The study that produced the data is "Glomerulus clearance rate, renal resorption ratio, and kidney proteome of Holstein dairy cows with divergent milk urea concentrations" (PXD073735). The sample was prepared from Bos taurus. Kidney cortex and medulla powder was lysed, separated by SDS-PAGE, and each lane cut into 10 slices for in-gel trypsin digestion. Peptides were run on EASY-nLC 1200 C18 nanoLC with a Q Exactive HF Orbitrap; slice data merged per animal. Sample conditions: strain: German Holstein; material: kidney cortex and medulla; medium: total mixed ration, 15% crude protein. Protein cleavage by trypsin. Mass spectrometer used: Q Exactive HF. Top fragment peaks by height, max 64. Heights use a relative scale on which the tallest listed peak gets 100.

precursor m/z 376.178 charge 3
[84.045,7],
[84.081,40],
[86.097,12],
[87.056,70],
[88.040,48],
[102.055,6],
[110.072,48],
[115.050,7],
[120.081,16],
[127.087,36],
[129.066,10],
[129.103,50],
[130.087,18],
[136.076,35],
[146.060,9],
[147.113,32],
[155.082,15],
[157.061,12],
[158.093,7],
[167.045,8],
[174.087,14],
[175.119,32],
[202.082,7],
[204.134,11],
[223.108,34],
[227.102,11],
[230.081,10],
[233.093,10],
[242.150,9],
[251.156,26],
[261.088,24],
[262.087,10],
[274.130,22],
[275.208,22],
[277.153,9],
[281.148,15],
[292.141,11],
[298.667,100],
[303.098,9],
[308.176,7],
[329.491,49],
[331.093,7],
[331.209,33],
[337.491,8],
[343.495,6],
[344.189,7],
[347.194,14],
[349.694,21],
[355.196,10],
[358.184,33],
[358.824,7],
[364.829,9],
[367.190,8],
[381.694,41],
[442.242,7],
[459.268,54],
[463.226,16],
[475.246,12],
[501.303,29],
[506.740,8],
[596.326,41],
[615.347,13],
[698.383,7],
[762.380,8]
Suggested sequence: NSYM[Oxidation]NPEKK (confidence 99%)
Calculated mass: 1125.5125 Da; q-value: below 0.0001; Measured neutral mass: 1125.512 Da
Matched peaks: 84.045 = imm E-H2O, 84.081 = imm K-NH3, 87.056 = a1, 102.055 = imm E, 129.103 = y1-H2O, 130.087 = y1-NH3, 136.076 = imm Y, 147.113 = y1, 174.087 = a2, 202.082 = b2, 242.150 = y4-H2O²⁺, 251.156 = y4²⁺, 275.208 = y2, 308.176 = y5²⁺, 349.694 = y6-CH4SO²⁺, 355.196 = int(PEK), 381.694 = y6²⁺, 463.226 = y7²⁺, 501.303 = y4, 506.740 = y8²⁺, 615.347 = y5, 698.383 = y6-CH4SO, 762.380 = y6